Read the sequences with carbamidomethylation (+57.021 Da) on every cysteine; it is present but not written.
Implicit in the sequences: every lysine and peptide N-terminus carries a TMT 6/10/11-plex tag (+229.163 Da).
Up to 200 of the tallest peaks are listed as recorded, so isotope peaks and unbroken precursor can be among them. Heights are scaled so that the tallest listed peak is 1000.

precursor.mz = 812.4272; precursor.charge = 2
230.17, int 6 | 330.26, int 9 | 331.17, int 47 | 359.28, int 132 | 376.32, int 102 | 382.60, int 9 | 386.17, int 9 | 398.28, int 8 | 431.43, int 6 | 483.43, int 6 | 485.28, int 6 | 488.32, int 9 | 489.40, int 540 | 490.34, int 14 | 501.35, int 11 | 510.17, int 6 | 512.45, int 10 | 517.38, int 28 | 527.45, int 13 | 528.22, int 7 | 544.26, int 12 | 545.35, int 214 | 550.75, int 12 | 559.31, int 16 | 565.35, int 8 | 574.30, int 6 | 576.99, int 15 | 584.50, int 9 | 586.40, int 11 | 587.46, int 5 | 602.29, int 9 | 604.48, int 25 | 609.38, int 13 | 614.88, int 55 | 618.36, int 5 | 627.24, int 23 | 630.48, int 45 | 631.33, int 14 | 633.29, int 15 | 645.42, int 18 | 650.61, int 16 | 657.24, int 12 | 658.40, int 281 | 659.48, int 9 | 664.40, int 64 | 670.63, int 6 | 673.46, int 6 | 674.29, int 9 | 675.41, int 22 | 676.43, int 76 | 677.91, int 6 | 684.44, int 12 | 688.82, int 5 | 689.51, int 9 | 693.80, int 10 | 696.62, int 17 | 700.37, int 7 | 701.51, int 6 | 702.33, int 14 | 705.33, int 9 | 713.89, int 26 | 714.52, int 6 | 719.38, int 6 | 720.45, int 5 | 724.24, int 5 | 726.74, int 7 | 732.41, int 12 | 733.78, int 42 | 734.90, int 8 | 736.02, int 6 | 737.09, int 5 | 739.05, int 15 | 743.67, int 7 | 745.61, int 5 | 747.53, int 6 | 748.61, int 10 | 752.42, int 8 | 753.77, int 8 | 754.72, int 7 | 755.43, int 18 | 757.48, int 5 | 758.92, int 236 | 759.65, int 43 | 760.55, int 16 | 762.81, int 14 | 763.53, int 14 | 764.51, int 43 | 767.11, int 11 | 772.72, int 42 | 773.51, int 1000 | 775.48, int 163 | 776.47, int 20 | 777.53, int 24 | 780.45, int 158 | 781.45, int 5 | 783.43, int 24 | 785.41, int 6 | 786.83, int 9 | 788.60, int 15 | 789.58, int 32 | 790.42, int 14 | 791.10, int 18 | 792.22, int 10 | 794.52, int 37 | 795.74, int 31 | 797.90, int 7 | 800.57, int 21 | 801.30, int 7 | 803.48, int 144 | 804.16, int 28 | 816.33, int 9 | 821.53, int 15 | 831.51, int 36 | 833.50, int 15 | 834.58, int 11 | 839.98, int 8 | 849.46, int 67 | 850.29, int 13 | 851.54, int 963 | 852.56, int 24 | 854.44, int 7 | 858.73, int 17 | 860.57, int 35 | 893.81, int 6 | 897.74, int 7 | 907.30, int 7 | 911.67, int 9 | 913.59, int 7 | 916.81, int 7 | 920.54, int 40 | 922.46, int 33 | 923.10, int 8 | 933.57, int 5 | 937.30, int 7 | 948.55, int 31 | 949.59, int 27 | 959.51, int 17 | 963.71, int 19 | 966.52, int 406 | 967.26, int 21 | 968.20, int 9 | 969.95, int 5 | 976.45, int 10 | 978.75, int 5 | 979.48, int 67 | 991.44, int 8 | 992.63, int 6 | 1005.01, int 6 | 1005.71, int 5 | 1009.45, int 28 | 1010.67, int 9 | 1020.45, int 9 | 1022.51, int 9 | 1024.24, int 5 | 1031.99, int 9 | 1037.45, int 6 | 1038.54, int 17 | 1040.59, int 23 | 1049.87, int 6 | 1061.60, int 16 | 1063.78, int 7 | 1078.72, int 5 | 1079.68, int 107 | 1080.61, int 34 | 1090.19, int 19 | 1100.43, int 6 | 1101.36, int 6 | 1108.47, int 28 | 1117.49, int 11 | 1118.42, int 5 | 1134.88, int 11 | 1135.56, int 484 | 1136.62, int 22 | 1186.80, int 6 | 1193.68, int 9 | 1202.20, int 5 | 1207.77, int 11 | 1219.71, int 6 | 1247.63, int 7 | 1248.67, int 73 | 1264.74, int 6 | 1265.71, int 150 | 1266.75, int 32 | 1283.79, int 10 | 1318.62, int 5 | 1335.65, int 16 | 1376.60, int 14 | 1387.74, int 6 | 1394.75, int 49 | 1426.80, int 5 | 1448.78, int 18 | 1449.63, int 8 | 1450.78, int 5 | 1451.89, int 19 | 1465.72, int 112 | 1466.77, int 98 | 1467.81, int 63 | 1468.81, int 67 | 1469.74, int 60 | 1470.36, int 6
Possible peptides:
* EWLN[Deamidated]SCDLK	0.99
Mods: deamidation on N4 | Elemental formula: C66[13C]8H116N14[15N]2O22S | Calculated monoisotopic mass: 1622.8380 Da | Cleavages seen: 8 of 8 | Taxon: Homo sapiens | Neutral mass: 1622.840 Da | Stretches of unproven order: none
Peaks accounted for: 773.51 [b4] | 851.54 [y5] | 489.40 [y2] | 1135.56 [b7] | 966.52 [y6] | 658.40 [b3] | 545.35 [b2] | 1265.71 [y8] | 803.48 [p-H2O++] | 359.28 [b1] | 1079.68 [y7] | 376.32 [y1] | 630.48 [a3] | 764.51 [y4] | 860.57 [b5] | 1080.61 [y7 isotope] | 1266.75 [y8 isotope] | 948.55 [y6-H2O] | 517.38 [a2] | 604.48 [y3] | 852.56 [y5 isotope] | 1136.62 [b7 isotope] | 490.34 [y2 isotope] | 659.48 [b3 isotope]

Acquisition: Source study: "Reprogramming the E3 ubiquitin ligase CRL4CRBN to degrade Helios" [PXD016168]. Sample organism: Homo sapiens. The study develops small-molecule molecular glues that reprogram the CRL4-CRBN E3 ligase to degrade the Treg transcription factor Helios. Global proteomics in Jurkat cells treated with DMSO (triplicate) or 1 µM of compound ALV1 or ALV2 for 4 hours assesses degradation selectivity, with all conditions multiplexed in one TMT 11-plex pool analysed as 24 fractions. Conditions of this sample: run type: fraction series; strain: Jurkat; material: cells; health: T-cell acute lymphoblastic leukemia cell line; time: 4 hours; tmt channels: vehicle (DMSO) x3, ALV1 1 µM, ALV2 1 µM; fraction: 19. Proteins were proteolysed with trypsin. For these measurements the instrument was Orbitrap Fusion Lumos and fragmentation was done by CID. Fragment masses are of low resolution, good to about 0.5 m/z.